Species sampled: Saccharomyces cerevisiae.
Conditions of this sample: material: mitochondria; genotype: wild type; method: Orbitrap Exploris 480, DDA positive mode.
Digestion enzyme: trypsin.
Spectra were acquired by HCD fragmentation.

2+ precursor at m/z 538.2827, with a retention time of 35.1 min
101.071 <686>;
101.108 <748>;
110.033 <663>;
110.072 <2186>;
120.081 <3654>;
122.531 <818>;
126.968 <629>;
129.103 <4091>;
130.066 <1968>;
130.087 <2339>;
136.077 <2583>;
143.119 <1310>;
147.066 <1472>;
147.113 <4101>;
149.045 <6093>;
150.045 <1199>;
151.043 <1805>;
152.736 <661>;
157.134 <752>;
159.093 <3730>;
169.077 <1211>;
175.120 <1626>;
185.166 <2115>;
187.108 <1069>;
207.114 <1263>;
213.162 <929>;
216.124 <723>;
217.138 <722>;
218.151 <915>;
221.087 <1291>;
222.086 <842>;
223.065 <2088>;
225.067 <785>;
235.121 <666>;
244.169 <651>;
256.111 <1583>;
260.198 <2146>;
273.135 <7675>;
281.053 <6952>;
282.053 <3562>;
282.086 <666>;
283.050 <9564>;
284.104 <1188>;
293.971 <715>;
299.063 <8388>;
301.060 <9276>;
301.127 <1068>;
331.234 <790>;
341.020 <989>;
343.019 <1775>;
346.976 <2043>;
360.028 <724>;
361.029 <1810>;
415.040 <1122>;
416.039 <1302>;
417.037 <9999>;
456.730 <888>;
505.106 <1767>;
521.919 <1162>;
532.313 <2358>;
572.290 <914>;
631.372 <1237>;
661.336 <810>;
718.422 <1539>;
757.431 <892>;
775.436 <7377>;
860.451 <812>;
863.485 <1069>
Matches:
- NWGSVSNLAK - firm, 99%
Error: +4.7 ppm | Bond coverage: 7 of 9 | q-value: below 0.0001 | Source protein: Folic acid synthesis protein FOL1 (FOL1, P53848) | Position in protein: 89-98 | Organism: Saccharomyces cerevisiae | Neutral mass: 1074.551 Da | Residues whose order the peaks leave open: N1-W2, S6-N7
Identified fragments: imm. K (101.108), y1-H2O (129.103), y1-NH3 (130.087), y1 (147.113), imm. W (159.093), y2 (218.151), a2 (273.135), b2-NH3 (284.104), b2 (301.127), y3 (331.234), y5 (532.313), y6 (631.372), y7 (718.422), y8-H2O (757.431), y8 (775.436)